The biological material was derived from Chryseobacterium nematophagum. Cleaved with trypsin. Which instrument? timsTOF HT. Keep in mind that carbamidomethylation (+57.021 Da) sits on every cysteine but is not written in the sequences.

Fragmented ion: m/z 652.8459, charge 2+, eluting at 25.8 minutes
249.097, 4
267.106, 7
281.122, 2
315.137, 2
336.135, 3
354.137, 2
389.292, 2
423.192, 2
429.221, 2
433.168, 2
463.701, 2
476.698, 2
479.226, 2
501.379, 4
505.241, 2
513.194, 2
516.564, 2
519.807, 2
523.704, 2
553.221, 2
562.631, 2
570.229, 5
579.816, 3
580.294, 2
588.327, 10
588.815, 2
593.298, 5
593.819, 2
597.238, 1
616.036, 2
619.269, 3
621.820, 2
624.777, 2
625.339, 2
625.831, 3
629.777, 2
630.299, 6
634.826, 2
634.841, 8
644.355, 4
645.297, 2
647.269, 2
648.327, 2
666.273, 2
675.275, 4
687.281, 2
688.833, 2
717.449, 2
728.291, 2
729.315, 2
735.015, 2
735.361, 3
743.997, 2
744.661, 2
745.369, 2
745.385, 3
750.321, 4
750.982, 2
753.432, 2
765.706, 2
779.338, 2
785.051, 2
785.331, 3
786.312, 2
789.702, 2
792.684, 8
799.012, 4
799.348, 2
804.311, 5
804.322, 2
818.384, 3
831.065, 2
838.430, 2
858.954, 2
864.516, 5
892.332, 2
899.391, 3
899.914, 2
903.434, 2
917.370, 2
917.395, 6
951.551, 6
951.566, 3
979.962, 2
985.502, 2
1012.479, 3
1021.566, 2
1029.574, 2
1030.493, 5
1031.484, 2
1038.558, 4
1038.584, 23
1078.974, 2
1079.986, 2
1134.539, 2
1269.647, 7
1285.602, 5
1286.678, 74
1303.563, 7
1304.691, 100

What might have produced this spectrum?
EHSSFSEILKK (0.99)

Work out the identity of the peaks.
249.097 = b2-18 | 267.106 = b2 | 336.135 = b3-18 | 354.137 = b3 | 501.379 = y4 | 570.229 = b5-18 | 579.816 = y10-17^2 | 588.327 = y10^2 | 675.275 = b6 | 717.449 = y6 | 786.312 = b7-18 | 804.311 = b7 | 864.516 = y7 | 899.391 = b8-18 | 917.395 = b8 | 951.551 = y8 | 1012.479 = b9-18 | 1021.566 = y9-17 | 1030.493 = b9 | 1038.584 = y9 | 1304.691 = parent

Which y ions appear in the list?
y4, y6, y7, y8, y9 and y10.